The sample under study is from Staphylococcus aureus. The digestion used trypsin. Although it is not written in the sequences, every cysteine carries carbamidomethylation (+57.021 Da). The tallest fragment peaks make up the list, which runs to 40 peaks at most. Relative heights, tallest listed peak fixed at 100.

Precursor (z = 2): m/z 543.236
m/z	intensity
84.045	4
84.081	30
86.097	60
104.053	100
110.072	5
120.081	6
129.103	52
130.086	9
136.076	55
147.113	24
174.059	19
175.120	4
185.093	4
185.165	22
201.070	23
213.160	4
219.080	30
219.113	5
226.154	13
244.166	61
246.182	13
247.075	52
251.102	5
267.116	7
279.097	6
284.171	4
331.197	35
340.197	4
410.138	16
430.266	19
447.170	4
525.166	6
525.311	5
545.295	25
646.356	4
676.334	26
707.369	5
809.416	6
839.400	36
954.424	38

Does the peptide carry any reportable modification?
None to report.

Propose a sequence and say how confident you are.
MDYMDVSPK
Reliability: secure, 99%

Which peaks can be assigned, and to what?
84.08 = immonium K-NH3, 104.05 = immonium M, 129.10 = y1-H2O, 130.09 = y1-NH3, 136.08 = immonium Y, 147.11 = y1, 185.09 = SP internal, 219.08 = a2, 226.15 = y2-H2O, 244.17 = y2, 247.08 = b2, 251.10 = DY-CO internal, 279.10 = DY internal, 331.20 = y3, 410.14 = b3, 430.27 = y4, 525.17 = DYMD internal, 545.30 = y5, 676.33 = y6, 839.40 = y7, 954.42 = y8

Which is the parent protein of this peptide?
DNA-directed RNA polymerase subunit beta (rpoB, Q932F8), residues 607 to 615.

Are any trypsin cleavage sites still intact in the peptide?
Missed cleavages: none.

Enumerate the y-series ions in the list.
y1, y2, y3, y4, y5, y6, y7 and y8.